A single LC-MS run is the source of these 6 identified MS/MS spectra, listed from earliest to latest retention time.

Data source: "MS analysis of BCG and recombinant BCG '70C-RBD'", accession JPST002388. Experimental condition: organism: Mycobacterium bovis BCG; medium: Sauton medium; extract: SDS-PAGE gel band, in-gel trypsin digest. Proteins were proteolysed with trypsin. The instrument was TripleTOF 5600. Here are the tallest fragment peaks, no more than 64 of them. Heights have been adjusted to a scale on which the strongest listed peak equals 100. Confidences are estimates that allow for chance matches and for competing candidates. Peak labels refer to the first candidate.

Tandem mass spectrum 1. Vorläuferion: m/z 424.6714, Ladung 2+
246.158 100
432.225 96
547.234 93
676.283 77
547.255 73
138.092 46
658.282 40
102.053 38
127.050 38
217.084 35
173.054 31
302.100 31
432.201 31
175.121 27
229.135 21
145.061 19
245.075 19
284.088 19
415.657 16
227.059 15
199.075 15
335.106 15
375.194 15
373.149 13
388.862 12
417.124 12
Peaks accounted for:
  246.158 y2
  432.225 y4
  676.283 y6
  547.255 y5
  658.282 y6-H2O
  173.054 b2
  302.100 b3
  175.121 y1
  229.135 y2-NH3
  145.061 a2
  284.088 b3-H2O
  375.194 y3
  417.124 b4
Possible peptides: {"GDEDGEAR": "99%"}
Theoretical neutral mass: 847.3308 Da
Share of listed intensity explained: 59%

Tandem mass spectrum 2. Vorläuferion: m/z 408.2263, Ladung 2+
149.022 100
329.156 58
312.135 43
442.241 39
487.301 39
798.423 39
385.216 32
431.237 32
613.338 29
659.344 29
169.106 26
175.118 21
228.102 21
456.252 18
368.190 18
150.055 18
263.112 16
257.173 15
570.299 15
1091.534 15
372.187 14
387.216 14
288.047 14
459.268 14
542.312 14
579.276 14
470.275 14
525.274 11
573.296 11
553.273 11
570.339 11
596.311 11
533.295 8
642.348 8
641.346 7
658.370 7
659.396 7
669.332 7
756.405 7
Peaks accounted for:
  329.156 b3
  312.135 b3-NH3
  442.241 b4
  487.301 y4
  613.338 a6
  659.344 y6
  175.118 y1
  570.299 b5
  470.275 y4-NH3
  553.273 b5-NH3
  641.346 b6
Possible peptides: {"RGDLQAR": "95%"}
Theoretical neutral mass: 814.4409 Da
Share of listed intensity explained: 37%

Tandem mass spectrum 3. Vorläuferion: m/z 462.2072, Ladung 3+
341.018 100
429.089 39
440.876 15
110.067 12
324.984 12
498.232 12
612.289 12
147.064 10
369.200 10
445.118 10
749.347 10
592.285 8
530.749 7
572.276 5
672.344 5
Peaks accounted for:
  440.876 prec-CH4SO+++
  498.232 y4
  612.289 y5
  369.200 y3
  749.347 y6
  572.276 b5-CH4SO
Possible peptides: {"M(+15.99)LEM(+15.99)VHNEHGR": "90%"}
Theoretical neutral mass: 1383.6024 Da
Share of listed intensity explained: 24%

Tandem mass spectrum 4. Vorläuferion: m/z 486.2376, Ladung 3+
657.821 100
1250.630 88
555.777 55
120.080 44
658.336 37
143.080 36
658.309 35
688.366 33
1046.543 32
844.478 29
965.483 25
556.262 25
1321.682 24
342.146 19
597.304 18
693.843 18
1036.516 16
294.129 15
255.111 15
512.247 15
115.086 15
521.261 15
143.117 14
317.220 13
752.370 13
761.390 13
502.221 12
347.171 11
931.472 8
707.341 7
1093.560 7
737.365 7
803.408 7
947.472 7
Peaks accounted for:
  657.821 y11++
  1250.630 y11-CH4SO
  555.777 y9++
  120.080 F immonium
  143.080 b2
  844.478 y7-CH4SO
  512.247 y8++
  115.086 a2
  752.370 y6
  347.171 b4
Possible peptides: {"AAGFSDRPFSVM(+15.99)R": "90%"}
Theoretical neutral mass: 1455.6929 Da
Share of listed intensity explained: 49%

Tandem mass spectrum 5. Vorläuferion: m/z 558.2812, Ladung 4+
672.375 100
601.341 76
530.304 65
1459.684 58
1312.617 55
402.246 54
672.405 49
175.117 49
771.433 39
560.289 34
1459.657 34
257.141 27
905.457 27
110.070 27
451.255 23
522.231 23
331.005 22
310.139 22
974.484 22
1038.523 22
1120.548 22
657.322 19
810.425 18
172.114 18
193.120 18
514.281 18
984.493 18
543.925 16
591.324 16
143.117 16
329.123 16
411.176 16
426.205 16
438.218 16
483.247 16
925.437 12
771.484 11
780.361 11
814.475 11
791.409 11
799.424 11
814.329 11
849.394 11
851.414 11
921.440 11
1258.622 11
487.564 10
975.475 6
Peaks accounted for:
  672.375 y7
  601.341 y6
  530.304 y5
  1312.617 b13
  402.246 y4
  175.117 y1
  771.433 y8
  560.289 b5
  1459.657 b14
  257.141 y5-NH3++
  110.070 H immonium
  310.139 PPD internal
  1038.523 y21-NH3++
  810.425 b7
  543.925 b16+++
  438.218 b13+++
  1258.622 y13-H2O
Possible peptides: {"HPPDLHLSGTEAGM(+15.99)VAAQAGVR": "90%"}
Theoretical neutral mass: 2229.0960 Da
Share of listed intensity explained: 54%

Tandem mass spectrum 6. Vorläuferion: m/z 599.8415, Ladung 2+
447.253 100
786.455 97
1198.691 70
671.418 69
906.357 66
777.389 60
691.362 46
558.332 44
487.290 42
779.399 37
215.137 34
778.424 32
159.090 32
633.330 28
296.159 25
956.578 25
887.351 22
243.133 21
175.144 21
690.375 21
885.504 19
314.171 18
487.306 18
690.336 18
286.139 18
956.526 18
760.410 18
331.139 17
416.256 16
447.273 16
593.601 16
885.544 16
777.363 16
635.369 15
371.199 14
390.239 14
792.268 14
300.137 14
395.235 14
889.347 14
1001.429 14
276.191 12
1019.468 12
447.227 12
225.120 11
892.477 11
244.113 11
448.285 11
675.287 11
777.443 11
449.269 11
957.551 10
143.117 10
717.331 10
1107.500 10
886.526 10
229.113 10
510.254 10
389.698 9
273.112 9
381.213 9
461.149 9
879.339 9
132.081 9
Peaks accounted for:
  786.455 y7
  671.418 y6
  558.332 y5
  215.137 a2
  296.159 b3-H2O
  243.133 b2
  885.504 y8
  314.171 b3
  487.306 y4
  286.139 AVD internal
  416.256 y3
  395.235 b4-H2O
  225.120 b2-H2O
  510.254 b5-H2O
Possible peptides: {"ELAVDLAALQR": "99%"}
Theoretical neutral mass: 1197.6717 Da
Share of listed intensity explained: 28%